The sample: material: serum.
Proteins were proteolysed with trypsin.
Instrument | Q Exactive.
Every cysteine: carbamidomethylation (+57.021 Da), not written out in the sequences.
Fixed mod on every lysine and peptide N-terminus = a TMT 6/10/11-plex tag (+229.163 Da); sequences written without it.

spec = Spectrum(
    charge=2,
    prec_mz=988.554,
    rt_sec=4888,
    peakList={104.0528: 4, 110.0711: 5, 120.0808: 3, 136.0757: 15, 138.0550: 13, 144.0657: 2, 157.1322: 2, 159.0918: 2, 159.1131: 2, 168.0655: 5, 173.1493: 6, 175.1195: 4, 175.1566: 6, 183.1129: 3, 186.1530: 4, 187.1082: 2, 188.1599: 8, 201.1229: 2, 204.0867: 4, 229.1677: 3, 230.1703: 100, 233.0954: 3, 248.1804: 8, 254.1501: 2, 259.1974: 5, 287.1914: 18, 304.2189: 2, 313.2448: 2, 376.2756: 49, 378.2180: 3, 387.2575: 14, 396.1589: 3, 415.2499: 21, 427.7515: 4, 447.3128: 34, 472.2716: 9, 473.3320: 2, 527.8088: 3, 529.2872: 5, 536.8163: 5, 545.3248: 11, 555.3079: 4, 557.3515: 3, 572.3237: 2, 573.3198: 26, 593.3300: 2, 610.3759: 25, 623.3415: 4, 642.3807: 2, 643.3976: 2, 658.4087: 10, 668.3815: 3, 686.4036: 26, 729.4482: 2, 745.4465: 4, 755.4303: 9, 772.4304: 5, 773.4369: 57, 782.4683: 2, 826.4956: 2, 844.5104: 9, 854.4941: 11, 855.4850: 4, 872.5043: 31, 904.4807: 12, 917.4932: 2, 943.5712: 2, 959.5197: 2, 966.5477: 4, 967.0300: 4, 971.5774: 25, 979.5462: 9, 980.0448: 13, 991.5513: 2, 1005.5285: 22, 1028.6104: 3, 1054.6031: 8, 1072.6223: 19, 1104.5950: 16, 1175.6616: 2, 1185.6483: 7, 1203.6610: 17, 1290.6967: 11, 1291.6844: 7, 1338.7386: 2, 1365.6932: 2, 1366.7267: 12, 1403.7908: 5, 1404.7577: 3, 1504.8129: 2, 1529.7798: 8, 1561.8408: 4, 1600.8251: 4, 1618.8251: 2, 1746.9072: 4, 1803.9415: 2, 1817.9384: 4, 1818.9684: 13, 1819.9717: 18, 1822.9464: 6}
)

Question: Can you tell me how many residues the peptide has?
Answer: The peptide is 14 residues long.

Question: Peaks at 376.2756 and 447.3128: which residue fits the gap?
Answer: The observed gap, 71.0372, agrees with the residue mass of alanine (A), 71.0371.

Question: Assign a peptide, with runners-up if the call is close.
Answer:
  GQGTLSVVTMYYAK (almost certain)

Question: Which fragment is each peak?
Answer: 104.0528 -> M immonium | 136.0757 -> Y immonium | 159.1131 -> internal SV-CO | 183.1129 -> internal LS-H2O | 187.1082 -> internal SV | 201.1229 -> internal LS | 230.1703 -> intact tag | 233.0954 -> internal TM | 259.1974 -> a1 | 287.1914 -> b1 | 376.2756 -> y1 | 387.2575 -> a2 | 396.1589 -> internal TMY | 415.2499 -> b2 | 447.3128 -> y2 | 472.2716 -> b3 | 545.3248 -> a4 | 555.3079 -> b4-H2O | 573.3198 -> b4 | 593.3300 -> y8-H2O++ | 610.3759 -> y3 | 658.4087 -> a5 | 686.4036 -> b5 | 755.4303 -> b6-H2O | 772.4304 -> y12-H2O++ | 773.4369 -> b6 | 844.5104 -> a7 | 854.4941 -> b7-H2O | 855.4850 -> b7-NH3 | 872.5043 -> b7 | 904.4807 -> y5 | 943.5712 -> a8 | 971.5774 -> b8 | 979.5462 -> precursor-H2O++ | 980.0448 -> precursor-NH3++ | 1005.5285 -> y6 | 1054.6031 -> b9-H2O | 1072.6223 -> b9 | 1104.5950 -> y7 | 1175.6616 -> a10 | 1185.6483 -> b10-H2O | 1203.6610 -> b10 | 1290.6967 -> y9 | 1366.7267 -> b11 | 1403.7908 -> y10 | 1529.7798 -> b12 | 1561.8408 -> y12 | 1600.8251 -> b13